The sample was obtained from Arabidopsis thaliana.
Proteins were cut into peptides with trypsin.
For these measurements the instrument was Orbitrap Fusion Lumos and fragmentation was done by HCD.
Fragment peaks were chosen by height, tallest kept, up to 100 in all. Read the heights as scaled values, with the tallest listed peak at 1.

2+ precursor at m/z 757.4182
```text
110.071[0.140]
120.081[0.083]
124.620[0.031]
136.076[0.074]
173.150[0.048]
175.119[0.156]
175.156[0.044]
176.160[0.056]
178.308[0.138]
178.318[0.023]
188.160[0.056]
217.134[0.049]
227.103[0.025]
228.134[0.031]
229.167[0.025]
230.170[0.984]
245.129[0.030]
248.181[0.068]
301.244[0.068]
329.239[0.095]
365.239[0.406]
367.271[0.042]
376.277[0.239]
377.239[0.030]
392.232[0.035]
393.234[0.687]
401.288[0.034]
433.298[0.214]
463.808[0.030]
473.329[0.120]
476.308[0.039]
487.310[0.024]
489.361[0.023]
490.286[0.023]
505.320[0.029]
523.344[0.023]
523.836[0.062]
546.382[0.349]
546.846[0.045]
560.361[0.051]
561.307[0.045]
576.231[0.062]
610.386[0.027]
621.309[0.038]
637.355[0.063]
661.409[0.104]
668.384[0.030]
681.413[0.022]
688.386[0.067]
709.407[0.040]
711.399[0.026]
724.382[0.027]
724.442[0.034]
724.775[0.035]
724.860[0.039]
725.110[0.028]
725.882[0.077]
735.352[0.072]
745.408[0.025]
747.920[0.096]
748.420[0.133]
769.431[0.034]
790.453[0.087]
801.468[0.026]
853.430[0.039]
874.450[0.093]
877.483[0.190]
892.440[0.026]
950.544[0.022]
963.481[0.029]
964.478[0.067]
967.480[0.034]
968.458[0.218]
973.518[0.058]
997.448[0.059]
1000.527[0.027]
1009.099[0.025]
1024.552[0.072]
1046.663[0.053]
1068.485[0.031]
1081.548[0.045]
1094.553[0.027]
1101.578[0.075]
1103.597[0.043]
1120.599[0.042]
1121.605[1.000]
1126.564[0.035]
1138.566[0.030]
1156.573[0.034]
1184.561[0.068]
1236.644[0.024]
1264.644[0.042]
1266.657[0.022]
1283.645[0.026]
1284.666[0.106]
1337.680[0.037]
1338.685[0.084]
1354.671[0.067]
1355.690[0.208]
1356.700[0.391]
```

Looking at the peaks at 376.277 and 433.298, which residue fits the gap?
The observed gap, 57.021, agrees with the residue mass of glycine (G), 57.021.

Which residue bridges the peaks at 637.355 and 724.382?
The spacing of 87.027 matches serine (S), whose residue mass is 87.032.

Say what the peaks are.
* 376.277 = y1
* 433.298 = y2
* 546.382 = y3
* 661.409 = y4
* 790.453 = y5
* 877.483 = y6
* 1024.552 = y7
* 1121.605 = y8
* 561.307 = y8²⁺
* 393.234 = b1
* 490.286 = b2
* 637.355 = b3
* 724.382 = b4
* 853.430 = b5
* 968.458 = b6
* 1081.548 = b7
* 1138.566 = b8
* 1103.597 = y8-H2O
* 365.239 = a1
* 748.420 = parent-H2O²⁺
* 217.134 = int(PF-CO)
* 245.129 = int(PF)
* 576.231 = int(PFSED)
* 120.081 = imm(F)
* 136.076 = imm(Y)
* 230.170 = cleaved tag

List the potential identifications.
1) (+229.16)-YPFSEDLGK(+229.16) | 99%

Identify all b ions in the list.
b1, b2, b3, b4, b5, b6, b7 and b8.

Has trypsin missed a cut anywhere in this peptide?
No missed sites.

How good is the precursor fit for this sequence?
Error -0.8 ppm vs. calculated m/z 757.4188.